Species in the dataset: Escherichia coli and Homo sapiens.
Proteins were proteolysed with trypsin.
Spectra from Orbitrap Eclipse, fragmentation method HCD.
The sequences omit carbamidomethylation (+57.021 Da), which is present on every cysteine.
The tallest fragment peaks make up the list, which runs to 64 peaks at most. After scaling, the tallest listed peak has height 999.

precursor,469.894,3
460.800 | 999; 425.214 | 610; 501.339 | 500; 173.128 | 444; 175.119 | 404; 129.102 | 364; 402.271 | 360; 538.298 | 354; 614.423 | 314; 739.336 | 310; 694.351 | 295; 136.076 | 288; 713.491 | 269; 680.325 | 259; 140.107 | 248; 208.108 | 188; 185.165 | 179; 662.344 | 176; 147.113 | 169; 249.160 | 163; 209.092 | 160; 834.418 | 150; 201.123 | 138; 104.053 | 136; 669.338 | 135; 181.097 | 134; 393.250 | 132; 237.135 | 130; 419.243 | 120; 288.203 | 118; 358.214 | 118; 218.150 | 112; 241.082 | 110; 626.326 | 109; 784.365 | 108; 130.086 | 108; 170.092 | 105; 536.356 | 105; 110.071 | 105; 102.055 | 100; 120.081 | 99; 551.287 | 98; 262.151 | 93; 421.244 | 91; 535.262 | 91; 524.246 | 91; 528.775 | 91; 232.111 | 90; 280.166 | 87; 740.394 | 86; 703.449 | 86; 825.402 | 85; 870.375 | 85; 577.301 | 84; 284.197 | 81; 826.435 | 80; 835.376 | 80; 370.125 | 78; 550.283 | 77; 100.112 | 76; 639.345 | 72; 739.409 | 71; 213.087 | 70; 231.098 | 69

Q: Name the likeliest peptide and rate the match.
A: VHGGTTADMIYSR - confident, 99%

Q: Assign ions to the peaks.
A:
Imm-M 104.053
Imm-H 110.071
Imm-Y 136.076
y1 175.119
b2 237.135
y2 262.151
y3 425.214
b6-H2O 535.262
y4 538.298
y5 669.338
b8 739.336
y6 784.365
b9 870.375

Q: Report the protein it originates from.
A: E3 ubiquitin-protein ligase RNF213 (RNF213, Q63HN8, Homo sapiens), residues 2451 to 2463.

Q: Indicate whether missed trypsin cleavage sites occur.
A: Zero missed sites.

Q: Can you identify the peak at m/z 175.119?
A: Assignment for m/z 175.119: y1, i.e. the last residue (R), charge 1+.